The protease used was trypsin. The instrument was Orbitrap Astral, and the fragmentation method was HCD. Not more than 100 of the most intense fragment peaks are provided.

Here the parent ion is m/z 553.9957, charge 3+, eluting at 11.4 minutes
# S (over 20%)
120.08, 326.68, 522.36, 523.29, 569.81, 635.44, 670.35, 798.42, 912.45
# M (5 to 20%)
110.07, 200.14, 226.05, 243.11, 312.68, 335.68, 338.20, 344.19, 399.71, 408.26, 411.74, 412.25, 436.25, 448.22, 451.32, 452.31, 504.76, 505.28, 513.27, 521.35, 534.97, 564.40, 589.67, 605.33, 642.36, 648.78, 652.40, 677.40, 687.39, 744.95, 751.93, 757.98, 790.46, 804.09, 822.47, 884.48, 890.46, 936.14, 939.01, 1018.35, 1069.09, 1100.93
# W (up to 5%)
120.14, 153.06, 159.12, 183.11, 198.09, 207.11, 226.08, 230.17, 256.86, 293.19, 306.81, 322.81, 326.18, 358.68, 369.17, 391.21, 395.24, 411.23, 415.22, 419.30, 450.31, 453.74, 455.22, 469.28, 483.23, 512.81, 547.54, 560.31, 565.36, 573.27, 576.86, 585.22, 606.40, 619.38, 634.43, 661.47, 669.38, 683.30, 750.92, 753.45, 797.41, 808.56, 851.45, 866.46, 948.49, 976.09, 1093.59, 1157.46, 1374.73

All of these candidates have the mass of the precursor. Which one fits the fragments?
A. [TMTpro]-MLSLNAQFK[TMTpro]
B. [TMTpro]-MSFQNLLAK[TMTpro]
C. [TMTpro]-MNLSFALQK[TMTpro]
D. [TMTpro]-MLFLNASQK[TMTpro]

Answer B: [TMTpro]-MSFQNLLAK[TMTpro].

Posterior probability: 0.99
Interpreted peaks: F immonium 120.08; int(QN) 243.11; a1 408.26; b1 436.25; y1 451.32; b2-H2O 505.28; y2 522.36; b2 523.29; y3 635.44; a3 642.36; b3 670.35; b4 798.42; b5 912.45